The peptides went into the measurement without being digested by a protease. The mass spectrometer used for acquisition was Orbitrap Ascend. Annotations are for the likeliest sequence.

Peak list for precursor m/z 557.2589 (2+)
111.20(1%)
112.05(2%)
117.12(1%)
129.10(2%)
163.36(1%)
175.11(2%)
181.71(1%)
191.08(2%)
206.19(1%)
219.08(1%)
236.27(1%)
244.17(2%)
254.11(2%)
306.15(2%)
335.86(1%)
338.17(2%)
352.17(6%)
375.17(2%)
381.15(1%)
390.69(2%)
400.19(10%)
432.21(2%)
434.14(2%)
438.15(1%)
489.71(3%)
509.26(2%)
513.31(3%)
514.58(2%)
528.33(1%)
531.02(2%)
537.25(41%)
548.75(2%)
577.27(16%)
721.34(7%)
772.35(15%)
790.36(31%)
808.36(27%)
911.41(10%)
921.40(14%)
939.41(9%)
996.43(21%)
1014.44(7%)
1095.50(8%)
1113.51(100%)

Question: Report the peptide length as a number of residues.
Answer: Peptide length = 10 residues.

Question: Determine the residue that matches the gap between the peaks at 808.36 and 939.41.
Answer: A difference of 131.05 is observed; it matches methionine (M), residue mass 131.04.

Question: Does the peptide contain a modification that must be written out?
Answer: No, there is none to report.

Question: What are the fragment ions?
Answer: 175.11 y_2+ | 191.08 int. SM-CO | 219.08 int. SM | 306.15 y_3+ | 352.17 b_6-H2O++ | 375.17 y_4-H2O+ | 381.15 int. QDH | 400.19 b_3+ | 489.71 b_9-H2O++ | 509.26 a_4+ | 537.25 b_4+ | 577.27 y_6+ | 721.34 b_6+ | 790.36 b_7-H2O+ | 808.36 b_7+ | 911.41 a_8+ | 921.40 b_8-H2O+ | 939.41 b_8+ | 996.43 b_9+ | 1113.51 p+

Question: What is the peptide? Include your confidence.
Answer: RQDHPSSMGV - secure, 99%

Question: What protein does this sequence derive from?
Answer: RNA-binding protein EWS (EWSR1, Q01844), residues 268 to 277.

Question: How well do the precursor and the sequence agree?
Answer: Calc. m/z 557.2589, error 0.0 ppm.